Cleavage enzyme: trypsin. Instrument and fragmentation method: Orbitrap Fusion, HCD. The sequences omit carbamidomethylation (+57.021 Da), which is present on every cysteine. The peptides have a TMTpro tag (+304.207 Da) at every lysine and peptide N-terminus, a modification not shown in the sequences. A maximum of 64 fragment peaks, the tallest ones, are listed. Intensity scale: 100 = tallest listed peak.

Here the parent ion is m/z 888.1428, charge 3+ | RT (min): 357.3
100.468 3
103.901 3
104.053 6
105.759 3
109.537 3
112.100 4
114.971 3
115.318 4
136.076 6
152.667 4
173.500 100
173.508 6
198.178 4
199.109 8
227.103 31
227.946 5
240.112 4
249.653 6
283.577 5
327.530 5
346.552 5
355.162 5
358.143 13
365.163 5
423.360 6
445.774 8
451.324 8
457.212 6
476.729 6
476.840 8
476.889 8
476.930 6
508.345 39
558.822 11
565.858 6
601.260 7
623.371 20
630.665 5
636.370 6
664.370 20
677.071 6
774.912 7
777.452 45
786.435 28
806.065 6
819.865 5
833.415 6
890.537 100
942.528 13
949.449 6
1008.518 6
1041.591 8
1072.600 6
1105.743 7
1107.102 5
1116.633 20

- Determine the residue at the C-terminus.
  K = lysine.

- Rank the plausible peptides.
  1) DMIILPEMVGSMVGVYN[Deamidated]GK 0.99

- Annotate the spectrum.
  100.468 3 ?
103.901 3 ?
104.053 6 immonium M
105.759 3 ?
109.537 3 ?
112.100 4 ?
114.971 3 ?
115.318 4 ?
136.076 6 immonium Y
152.667 4 ?
173.500 100 ?
173.508 6 ?
198.178 4 ?
199.109 8 int PE-CO
227.103 31 int PE
227.946 5 ?
240.112 4 ?
249.653 6 ?
283.577 5 ?
327.530 5 ?
346.552 5 ?
355.162 5 ?
358.143 13 int PEM
365.163 5 ?
423.360 6 ?
445.774 8 ?
451.324 8 y1
457.212 6 int PEMV
476.729 6 ?
476.840 8 ?
476.889 8 ?
476.930 6 ?
508.345 39 y2
558.822 11 ?
565.858 6 ?
601.260 7 ?
623.371 20 y3
630.665 5 ?
636.370 6 a3
664.370 20 b3
677.071 6 ?
774.912 7 ?
777.452 45 b4
786.435 28 y4
806.065 6 ?
819.865 5 ?
833.415 6 ?
890.537 100 b5
942.528 13 y6
949.449 6 ?
1008.518 6 ?
1041.591 8 y7
1072.600 6 ?
1105.743 7 ?
1107.102 5 ?
1116.633 20 b7

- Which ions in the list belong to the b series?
  b3, b4, b5 and b7.

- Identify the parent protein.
  Small ribosomal subunit protein uS19 (Rps15, P62843), residues 82 to 100.

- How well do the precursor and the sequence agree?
  Calc. m/z 888.1432, error -0.4 ppm.

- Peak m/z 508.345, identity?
  Peak m/z 508.345 -> y2: the last 2 residues (GK), charge 1+.